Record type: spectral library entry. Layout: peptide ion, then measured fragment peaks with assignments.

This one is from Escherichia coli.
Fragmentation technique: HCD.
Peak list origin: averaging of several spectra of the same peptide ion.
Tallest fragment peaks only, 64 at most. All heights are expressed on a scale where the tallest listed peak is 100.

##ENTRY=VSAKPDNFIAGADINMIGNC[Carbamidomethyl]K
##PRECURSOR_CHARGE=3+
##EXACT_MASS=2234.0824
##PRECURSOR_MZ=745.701
> 859.430, 100 = b8
> 478.207, 83 = y4
> 836.374, 48 = y7
> 591.291, 45 = y5
> 712.361, 44 = b7
> 1263.581, 39 = y12
> 1192.544, 33 = y11
> 301.778, 30
> 307.143, 29 = y2
> 973.534, 27
> 722.332, 27 = y6
> 357.220, 27
> 315.129, 25 = internal AGAD
> 356.217, 24
> 1064.485, 23 = y9
> 1086.624, 21
> 949.458, 18 = y8
> 972.513, 18 = b9
> 287.080, 17
> 421.186, 16 = y3
> 589.304, 16
> 688.373, 16
> 801.456, 15
> 503.325, 15
> 872.493, 15
> 244.093, 14 = internal GAD
> 528.284, 13
> 386.148, 13
> 429.216, 12
> 1286.637, 12 = b13
> 201.123, 12 = internal DI-CO
> 258.144, 11 = b3
> 185.165, 11
> 169.133, 11
> 299.171, 11
> 200.139, 10 = internal AK
> 842.406, 10 = b8-NH3
> 187.108, 9 = b2
> 200.103, 9 = internal AGA
> 228.134, 8 = internal IN
> 242.149, 8 = b5²⁺
> 404.159, 8 = y3-NH3
> 343.161, 8 = internal DIN
> 327.129, 8 = internal PDN
> 317.218, 8
> 461.181, 7 = y4-NH3
> 357.177, 7 = internal GADI
> 159.113, 7 = a2
> 1135.521, 7 = y10
> 819.348, 7 = y7-NH3
> 599.322, 7
> 240.134, 6 = b3-H2O
> 500.290, 6
> 246.090, 6 = internal NM
> 400.219, 6
> 574.264, 6 = y5-NH3
> 218.059, 6
> 602.295, 6
> 447.264, 6
> 197.128, 5
> 1043.549, 5 = b10
> 332.102, 5 = internal GNC[Carbamidomethyl]
> 416.222, 5
> 229.118, 5 = internal DI
Est. probability: 0.99

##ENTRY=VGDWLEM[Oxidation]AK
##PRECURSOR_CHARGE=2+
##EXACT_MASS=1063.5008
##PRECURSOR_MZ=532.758
> 129.102, 100 = a2
> 86.097, 67 = L/I immonium
> 84.081, 47 = K-NH3 immonium
> 474.230, 36
> 201.123, 36 = y2-NH3
> 159.092, 30 = W immonium
> 104.053, 29 = M immonium
> 175.119, 25
> 120.081, 22
> 136.076, 15
> 157.097, 13 = b2
> 147.113, 13 = y1
> 607.313, 12 = y5
> 110.072, 10
> 543.313, 9 = y5-CH4SO
> 274.119, 9 = internal DW-CO
> 301.187, 8 = y3-CH4SO
> 494.230, 8 = y4
> 102.055, 8 = E immonium
> 88.040, 8 = D immonium
> 130.086, 8 = y1-NH3
> 365.184, 8 = y3
> 686.309, 8
> 245.076, 8
> 84.045, 7 = E-H2O immonium
> 412.222, 7
> 229.118, 7
> 200.139, 7 = y2-H2O
> 272.123, 7 = b3
> 215.139, 7 = internal LE-CO
> 302.113, 7 = internal DW
> 87.056, 7
> 430.228, 7 = y4-CH4SO
> 342.129, 7
> 218.150, 6 = y2
> 79.021, 6
> 183.112, 6
> 394.171, 6
> 471.170, 6
> 228.134, 5
> 729.393, 5 = y6-CH4SO
> 217.080, 5
> 213.087, 5
> 74.060, 5
> 112.087, 5
> 243.133, 5 = internal LE
> 901.435, 5 = y8-CH4SO
> 158.092, 5
> 965.433, 5 = y8
> 234.144, 4
> 141.102, 4
> 170.060, 4
> 227.102, 4
> 130.065, 4
> 199.107, 4
> 101.071, 4
> 359.133, 4 = internal GDW
> 343.162, 4
> 116.071, 4
> 388.686, 4 = y6-NH3²⁺
> 187.107, 4
> 174.058, 3
> 197.128, 3
> 173.128, 3
Est. probability: 0.99

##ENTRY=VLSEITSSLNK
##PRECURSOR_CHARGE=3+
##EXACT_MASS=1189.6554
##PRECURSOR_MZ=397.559
> 86.097, 100 = L/I immonium
> 129.102, 33 = y1-H2O
> 185.165, 28 = a2
> 147.113, 24 = y1
> 120.081, 24
> 261.156, 22 = y2
> 548.303, 20 = y5
> 217.082, 18 = internal SE
> 213.160, 17 = b2
> 130.086, 16 = y1-NH3
> 84.081, 13 = K-NH3 immonium
> 461.271, 13 = y4
> 136.076, 13
> 242.150, 11
> 189.087, 11 = internal TS
> 110.072, 11
> 312.155, 10
> 226.118, 10
> 370.255, 9
> 411.223, 9 = b4-H2O
> 173.128, 9
> 104.053, 9
> 374.240, 9 = y3
> 199.180, 8
> 175.119, 8
> 649.351, 8 = y6
> 244.129, 8 = y2-NH3
> 282.181, 8 = b3-H2O
> 429.234, 8 = b4
> 84.045, 8 = E-H2O immonium
> 187.144, 8 = internal IT-CO
> 240.134, 7
> 197.128, 7 = internal IT-H2O
> 380.193, 6
> 183.113, 6
> 215.139, 6 = internal IT
> 228.134, 5 = internal LN
> 101.071, 5
> 143.118, 4
> 270.144, 4
> 171.076, 4 = internal TS-H2O
> 129.066, 4
> 613.328, 4
Est. probability: 0.99

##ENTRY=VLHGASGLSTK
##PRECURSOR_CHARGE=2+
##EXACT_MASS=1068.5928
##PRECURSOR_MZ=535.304
> 110.071, 100 = H immonium
> 429.227, 52 = y9²⁺
> 720.388, 52 = y8
> 147.113, 38 = y1
> 129.102, 38 = y1-H2O
> 335.193, 26 = y3
> 185.165, 24 = a2
> 248.161, 24 = y2
> 130.086, 22 = y1-NH3
> 350.219, 21 = b3
> 195.088, 20 = internal HG
> 175.119, 20
> 857.447, 16 = y9
> 251.150, 13 = internal LH
> 495.267, 12
> 410.177, 12
> 663.368, 10 = y7
> 610.295, 10
> 166.061, 9
> 230.150, 9 = y2-H2O
> 358.209, 8
> 592.333, 8 = y6
> 266.125, 8 = internal HGA
> 622.333, 8 = b7
> 332.208, 7 = b3-H2O
> 592.284, 7
> 420.223, 7 = y9-H2O²⁺
> 223.156, 6 = internal LH-CO
> 234.124, 6
> 282.145, 6
> 702.378, 6 = y8-H2O
> 255.109, 6
> 136.076, 6
> 386.205, 5
> 505.304, 5 = y5
> 273.120, 5 = internal GASG
> 157.097, 5
> 248.115, 5
> 158.092, 5
> 524.266, 4
> 204.135, 4
> 407.241, 4 = b4
> 120.081, 4
> 604.321, 4 = b7-H2O
> 353.156, 4 = internal HGAS
> 478.278, 4 = b5
> 468.252, 4
> 306.229, 4
> 138.066, 4
> 167.093, 4 = internal HG-CO
> 711.345, 4
> 392.168, 4
> 485.770, 4 = y10²⁺
> 693.334, 4
> 171.077, 4
> 735.417, 4 = b8
> 317.182, 4 = y3-H2O
> 448.277, 4 = y4
> 213.160, 4 = b2
> 473.237, 3
> 308.172, 3 = internal LHG
> 684.368, 3
> 804.437, 3 = b9-H2O
> 112.087, 3
Est. probability: 0.99